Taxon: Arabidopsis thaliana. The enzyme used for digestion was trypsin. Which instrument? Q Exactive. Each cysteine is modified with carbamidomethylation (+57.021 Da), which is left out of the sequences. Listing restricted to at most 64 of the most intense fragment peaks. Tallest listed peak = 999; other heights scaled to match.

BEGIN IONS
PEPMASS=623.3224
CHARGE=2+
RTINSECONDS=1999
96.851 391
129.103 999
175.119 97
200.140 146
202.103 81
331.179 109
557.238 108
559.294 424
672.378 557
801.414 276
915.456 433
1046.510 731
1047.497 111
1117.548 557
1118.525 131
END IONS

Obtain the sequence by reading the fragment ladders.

The precursor, m/z 623.3224 with charge state 2+, has neutral mass 1244.630 Da.

Beginning at water plus a proton (19.018), read the y ions from the C-terminus:
y1 175.119: +156.101 = R
y ion 559.294: +384.175 = an unresolved gap
y ion 672.378: +113.084 = L/I
y ion 801.414: +129.036 = E
y ion 915.456: +114.042 = N
y ion 1046.510: +131.054 = M
y ion 1117.548: +71.038 = A
Subtract the last y ion from the whole peptide (MH+): 128.09 = K

From the N-terminus, the b series, with one proton (1.007) as its origin:
b2 200.140: +199.133 = a gap that may be A + K (this step gives no order)
b3 331.179: +131.039 = M

Partial sequence: KAMNEL<gap 384.175>R. Leu and Ile weigh the same, so both are written L.

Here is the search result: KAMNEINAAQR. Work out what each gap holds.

384.175 = NAAQ (calculated 384.176)
Its calculated mass is 1244.630 Da, and the precursor gives 1244.630.

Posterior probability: 99%
What each peak is: 175.119 is y1; 559.294 is y5; 672.378 is y6; 801.414 is y7; 915.456 is y8; 1046.510 is y9; 1117.548 is y10; 200.140 is b2; 331.179 is b3; 557.238 is b5-NH3